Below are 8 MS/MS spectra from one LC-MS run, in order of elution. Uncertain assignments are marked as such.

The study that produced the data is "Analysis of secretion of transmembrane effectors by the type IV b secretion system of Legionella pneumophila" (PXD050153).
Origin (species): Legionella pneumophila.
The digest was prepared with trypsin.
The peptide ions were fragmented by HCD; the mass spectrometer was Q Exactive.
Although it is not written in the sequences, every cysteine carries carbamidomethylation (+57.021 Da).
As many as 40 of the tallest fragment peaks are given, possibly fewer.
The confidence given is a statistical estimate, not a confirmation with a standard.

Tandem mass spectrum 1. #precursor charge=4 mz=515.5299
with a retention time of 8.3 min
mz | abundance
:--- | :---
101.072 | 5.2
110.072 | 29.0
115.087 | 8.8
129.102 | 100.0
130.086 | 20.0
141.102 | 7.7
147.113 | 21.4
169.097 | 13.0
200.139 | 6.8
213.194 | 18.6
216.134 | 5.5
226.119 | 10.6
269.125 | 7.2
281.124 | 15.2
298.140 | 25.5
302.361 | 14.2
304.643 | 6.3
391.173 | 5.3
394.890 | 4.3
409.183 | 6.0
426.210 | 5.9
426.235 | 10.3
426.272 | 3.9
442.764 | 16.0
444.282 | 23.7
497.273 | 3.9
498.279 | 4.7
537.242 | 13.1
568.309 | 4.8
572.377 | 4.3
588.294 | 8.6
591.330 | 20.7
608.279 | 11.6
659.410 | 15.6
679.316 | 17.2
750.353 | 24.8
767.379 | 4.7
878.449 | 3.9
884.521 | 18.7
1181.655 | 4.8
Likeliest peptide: HE[Methyl]QQAAAKPAEPQSKPTVK, probability 90%
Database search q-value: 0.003
Protein's organism: Legionella pneumophila
Peak annotations:
y1: 147.113
y4: 444.282
y5: 572.377
y6: 659.410
y8: 884.521
y8^2: 442.764
y11: 1181.655
y11^2: 591.330
b2: 281.124
b3: 409.183
b4: 537.242
b4^2: 269.125
b5: 608.279
b5^2: 304.643
b6: 679.316
b7: 750.353
b8: 878.449
b11^2: 588.294
y1-H2O: 129.102
y1-NH3: 130.086
y4-H2O: 426.272
y9-H2O^2: 498.279
b3-H2O: 391.173
internal-PA-CO: 141.102
internal-PA: 169.097
internal-AK: 200.139
internal-SK: 216.134
internal-PQ: 226.119
internal-PAE: 298.140
internal-KPAE: 426.235
Q immonium: 101.072
H immonium: 110.072

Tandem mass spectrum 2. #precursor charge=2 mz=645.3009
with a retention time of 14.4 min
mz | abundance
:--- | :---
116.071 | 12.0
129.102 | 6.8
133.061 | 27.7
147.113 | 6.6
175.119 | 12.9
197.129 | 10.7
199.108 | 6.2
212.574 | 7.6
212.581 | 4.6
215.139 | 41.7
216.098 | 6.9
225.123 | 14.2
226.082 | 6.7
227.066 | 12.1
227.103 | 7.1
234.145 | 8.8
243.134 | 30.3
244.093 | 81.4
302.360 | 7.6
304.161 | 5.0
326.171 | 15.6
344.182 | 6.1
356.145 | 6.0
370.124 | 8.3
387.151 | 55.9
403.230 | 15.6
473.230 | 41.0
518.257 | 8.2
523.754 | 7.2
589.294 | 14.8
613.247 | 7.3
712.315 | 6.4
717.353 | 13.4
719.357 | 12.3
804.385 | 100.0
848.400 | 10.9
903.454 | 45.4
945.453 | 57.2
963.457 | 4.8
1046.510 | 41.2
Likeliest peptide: DQE[Methyl]VSQADVER, probability 90%
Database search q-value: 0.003
Protein's organism: Legionella pneumophila
Peak annotations:
y1: 175.119
y2: 304.161
y3: 403.230
y4: 518.257
y5: 589.294
y6: 717.353
y7: 804.385
y8: 903.454
y9: 1046.510
y9^2: 523.754
b2: 244.093
b3: 387.151
b2-H2O: 226.082
b2-NH3: 227.066
b3-NH3: 370.124
a2: 216.098
internal-E[Methyl]V-CO: 215.139
internal-E[Methyl]V-H2O: 225.123
internal-E[Methyl]V: 243.134

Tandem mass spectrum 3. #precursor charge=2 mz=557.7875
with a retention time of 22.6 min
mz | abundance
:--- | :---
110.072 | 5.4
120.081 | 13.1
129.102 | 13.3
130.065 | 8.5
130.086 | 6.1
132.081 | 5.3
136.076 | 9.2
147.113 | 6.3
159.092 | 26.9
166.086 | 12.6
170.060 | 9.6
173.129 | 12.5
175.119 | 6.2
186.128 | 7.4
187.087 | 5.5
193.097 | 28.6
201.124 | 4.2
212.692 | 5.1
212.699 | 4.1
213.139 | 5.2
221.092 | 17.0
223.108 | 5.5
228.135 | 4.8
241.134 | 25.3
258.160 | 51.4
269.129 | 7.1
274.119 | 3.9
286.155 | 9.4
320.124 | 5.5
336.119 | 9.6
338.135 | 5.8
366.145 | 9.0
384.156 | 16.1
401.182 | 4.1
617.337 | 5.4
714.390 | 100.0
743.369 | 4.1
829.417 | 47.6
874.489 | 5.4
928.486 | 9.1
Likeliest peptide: WVDPANSGIR, probability 99%
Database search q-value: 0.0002
Peak annotations:
y1: 175.119
y6: 617.337
y7: 714.390
y8: 829.417
y9: 928.486
b2: 286.155
b3: 401.182
a2: 258.160
W immonium: 159.092

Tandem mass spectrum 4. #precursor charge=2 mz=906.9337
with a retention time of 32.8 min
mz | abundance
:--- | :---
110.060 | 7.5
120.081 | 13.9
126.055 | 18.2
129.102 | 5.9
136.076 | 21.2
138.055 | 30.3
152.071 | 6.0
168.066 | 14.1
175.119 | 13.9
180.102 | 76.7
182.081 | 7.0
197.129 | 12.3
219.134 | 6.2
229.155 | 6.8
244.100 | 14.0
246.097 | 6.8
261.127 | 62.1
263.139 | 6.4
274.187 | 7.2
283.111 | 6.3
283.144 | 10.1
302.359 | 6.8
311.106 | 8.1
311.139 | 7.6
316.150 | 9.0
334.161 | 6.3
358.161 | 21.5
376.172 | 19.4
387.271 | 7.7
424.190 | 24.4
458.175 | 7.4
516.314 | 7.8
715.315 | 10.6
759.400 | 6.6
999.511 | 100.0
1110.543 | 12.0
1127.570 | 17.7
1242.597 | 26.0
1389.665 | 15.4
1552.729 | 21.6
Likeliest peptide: unassigned

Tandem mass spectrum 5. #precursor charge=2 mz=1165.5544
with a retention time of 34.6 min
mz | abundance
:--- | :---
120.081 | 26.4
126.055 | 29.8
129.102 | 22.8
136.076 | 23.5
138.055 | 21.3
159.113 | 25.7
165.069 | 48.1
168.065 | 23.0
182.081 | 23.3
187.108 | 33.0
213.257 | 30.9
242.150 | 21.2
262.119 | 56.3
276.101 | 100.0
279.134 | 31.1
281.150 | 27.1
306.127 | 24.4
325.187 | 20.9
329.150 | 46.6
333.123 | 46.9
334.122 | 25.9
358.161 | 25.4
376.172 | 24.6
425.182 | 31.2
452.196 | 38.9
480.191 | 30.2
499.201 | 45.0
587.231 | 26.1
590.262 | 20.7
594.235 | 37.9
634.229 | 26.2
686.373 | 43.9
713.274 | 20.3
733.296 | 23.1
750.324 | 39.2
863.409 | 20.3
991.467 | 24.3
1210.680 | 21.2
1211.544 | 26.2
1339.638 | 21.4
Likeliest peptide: M[Oxidation]QGFNGVLQKPSATDDGSLSVY, probability 90%
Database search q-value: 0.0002
Peak annotations:
y1: 182.081
y2: 281.150
y12: 1211.544
y13: 1339.638
b2: 276.101
b3: 333.123
b4: 480.191
b5: 594.235
b7: 750.324
b8: 863.409
b9: 991.467
b6-NH3: 634.229
b7-NH3: 733.296
a4: 452.196
internal-PSATDD: 587.231
F immonium: 120.081
Y immonium: 136.076

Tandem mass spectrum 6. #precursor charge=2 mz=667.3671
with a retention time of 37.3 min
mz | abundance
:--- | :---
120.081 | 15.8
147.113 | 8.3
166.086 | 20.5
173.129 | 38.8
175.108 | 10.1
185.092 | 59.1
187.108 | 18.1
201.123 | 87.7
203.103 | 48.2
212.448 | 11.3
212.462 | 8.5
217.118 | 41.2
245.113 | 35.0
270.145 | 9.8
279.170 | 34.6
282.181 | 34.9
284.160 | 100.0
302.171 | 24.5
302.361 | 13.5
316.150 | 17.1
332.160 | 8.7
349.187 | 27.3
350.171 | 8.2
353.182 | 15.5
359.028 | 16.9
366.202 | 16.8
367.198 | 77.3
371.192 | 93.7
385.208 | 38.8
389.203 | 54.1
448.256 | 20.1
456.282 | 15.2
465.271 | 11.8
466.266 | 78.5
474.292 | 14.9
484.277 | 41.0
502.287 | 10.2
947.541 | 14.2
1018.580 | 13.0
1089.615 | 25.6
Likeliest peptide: TE[Methyl]AASTTLGDLLK, probability 40%
Peak annotations:
y1: 147.113
y9: 947.541
y10: 1018.580
y11: 1089.615
b2: 245.113
b3: 316.150
y9-H2O^2: 465.271
a2: 217.118

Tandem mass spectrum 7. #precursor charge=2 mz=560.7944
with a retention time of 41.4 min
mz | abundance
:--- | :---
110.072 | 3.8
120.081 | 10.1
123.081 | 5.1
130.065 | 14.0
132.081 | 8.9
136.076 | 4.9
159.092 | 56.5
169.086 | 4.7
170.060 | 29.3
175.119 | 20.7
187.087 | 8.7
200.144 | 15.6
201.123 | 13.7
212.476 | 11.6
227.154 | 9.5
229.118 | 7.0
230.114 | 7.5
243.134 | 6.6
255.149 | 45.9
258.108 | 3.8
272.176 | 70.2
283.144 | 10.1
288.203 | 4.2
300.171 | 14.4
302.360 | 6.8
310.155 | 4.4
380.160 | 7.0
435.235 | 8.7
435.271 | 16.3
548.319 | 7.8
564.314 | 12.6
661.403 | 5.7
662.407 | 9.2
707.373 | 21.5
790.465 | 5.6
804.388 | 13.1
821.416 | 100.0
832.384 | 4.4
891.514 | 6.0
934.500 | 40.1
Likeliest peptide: WLNE[Methyl]EFLR, probability 90%
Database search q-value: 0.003
Protein's organism: Legionella pneumophila
Peak annotations:
y1: 175.119
y2: 288.203
y3: 435.271
y4: 564.314
y5: 707.373
y6: 821.416
y7: 934.500
b2: 300.171
y6-NH3: 804.388
a2: 272.176
internal-NE[Methyl]-CO: 230.114
internal-NE[Methyl]: 258.108
F immonium: 120.081
W immonium: 159.092

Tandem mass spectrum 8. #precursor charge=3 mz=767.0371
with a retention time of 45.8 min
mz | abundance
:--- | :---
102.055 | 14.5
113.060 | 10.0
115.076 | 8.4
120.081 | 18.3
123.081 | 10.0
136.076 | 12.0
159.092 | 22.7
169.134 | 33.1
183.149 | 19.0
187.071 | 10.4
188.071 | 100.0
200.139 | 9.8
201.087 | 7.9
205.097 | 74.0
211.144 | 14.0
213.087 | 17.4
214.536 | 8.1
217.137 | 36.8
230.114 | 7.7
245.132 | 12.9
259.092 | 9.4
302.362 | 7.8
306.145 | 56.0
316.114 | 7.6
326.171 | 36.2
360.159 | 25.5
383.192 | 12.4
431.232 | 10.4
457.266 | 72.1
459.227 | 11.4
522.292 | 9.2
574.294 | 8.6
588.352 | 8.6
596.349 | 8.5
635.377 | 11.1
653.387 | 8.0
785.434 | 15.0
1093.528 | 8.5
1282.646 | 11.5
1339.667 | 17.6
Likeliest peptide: IMDVLGRPVDDAGPIDAEETW, probability 90%
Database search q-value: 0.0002
Protein's organism: Legionella pneumophila
Peak annotations:
y1: 205.097
y2: 306.145
b2: 245.132
b3: 360.159
b4: 459.227
b7: 785.434
b12: 1282.646
b13: 1339.667
a2: 217.137
a4: 431.232
internal-DAE: 316.114
internal-PID: 326.171
internal-GPID: 383.192
E immonium: 102.055
W immonium: 159.092